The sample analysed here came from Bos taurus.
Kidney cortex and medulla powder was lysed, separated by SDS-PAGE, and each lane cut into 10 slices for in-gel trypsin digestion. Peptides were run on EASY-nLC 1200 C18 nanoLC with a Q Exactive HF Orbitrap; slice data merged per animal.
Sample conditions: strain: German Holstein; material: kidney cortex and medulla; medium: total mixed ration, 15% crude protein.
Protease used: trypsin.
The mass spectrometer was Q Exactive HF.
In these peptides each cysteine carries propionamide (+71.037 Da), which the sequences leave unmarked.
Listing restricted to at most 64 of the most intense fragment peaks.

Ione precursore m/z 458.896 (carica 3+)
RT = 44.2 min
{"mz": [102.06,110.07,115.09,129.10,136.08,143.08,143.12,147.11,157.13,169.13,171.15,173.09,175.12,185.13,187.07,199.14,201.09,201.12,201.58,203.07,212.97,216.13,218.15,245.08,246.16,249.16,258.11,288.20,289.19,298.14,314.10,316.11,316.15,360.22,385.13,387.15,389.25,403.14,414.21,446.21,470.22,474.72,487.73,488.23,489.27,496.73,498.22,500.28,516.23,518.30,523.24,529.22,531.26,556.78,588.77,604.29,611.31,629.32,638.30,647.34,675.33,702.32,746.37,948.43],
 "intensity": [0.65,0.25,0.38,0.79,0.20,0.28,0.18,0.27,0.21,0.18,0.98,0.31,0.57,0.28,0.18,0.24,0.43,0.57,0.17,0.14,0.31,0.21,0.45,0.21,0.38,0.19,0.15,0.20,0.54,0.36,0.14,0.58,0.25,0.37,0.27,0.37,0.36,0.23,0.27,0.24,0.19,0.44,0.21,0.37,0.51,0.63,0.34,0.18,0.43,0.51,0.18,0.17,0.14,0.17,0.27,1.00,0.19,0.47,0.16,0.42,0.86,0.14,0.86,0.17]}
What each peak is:
102.06,imm(E)
129.10,y1-H2O
147.11,y1
173.09,a2
201.09,b2
201.12,y2-NH3
218.15,y2
258.11,internal-AAD
289.19,y3
298.14,internal-DSL-H2O
316.11,b3
316.15,internal-DSL
360.22,y4
385.13,b4-H2O
403.14,b4
488.23,a5
489.27,y5
498.22,b5-H2O
516.23,b5
604.29,y6
611.31,b6-H2O
675.33,y7
746.37,y8
Peptide: AEDSLLAADEAAAK - 99%
PTMs: none
Chemical formula: C57H95N15O24
Monoisotopic mass: 1373.6674 Da
Backbone bonds with an ion: 12 of 13
From protein: Tropomyosin 1 (TPM1, A0A3Q1LPQ6)
Position in protein: 99-112
Organism: Bos taurus
Stretches of unproven order: A1-E2